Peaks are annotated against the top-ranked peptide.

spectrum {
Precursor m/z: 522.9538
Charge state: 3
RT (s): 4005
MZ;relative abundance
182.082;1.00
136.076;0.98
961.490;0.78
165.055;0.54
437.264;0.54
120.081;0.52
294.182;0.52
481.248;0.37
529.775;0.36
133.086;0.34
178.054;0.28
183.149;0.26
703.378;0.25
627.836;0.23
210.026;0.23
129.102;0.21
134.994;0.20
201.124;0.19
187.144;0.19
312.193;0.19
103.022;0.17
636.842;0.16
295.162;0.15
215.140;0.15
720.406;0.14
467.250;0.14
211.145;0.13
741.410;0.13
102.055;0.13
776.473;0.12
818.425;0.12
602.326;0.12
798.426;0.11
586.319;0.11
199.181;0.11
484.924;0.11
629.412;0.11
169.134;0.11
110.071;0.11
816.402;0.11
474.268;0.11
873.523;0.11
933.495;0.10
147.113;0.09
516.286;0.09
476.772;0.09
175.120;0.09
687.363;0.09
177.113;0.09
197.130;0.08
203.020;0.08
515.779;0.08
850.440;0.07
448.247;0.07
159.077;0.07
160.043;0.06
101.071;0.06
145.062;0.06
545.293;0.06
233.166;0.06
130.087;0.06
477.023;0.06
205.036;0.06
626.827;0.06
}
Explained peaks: 182.082: y1 +Y | 295.162: y2 +L | 481.248: b4 | 741.410: b6 +FI | 798.426: b7 +G | 961.490: b8 +Y | 529.775: b9²⁺ +P | 586.319: b10²⁺ +I | 636.842: b11²⁺ +T | 627.836: b11-H2O²⁺ | 933.495: a8 | 294.182: int. PIT-H2O | 312.193: int. PIT | 101.071: Imm-Q | 110.071: Imm-H | 120.081: Imm-F | 136.076: Imm-Y
Peptide call: KHSQFIGYPITLY (about even, 50%) / KHSQFLGYPITLY (about even, 50%)
Mass alone cannot separate the I and L versions.
Precursor neutral mass: 1565.840 Da

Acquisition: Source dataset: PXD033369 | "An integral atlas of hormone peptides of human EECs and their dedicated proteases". This sample is of Homo sapiens origin. Sample details: genotype: wild type. Proteolytic enzyme: trypsin. Measured on Orbitrap Exploris 480.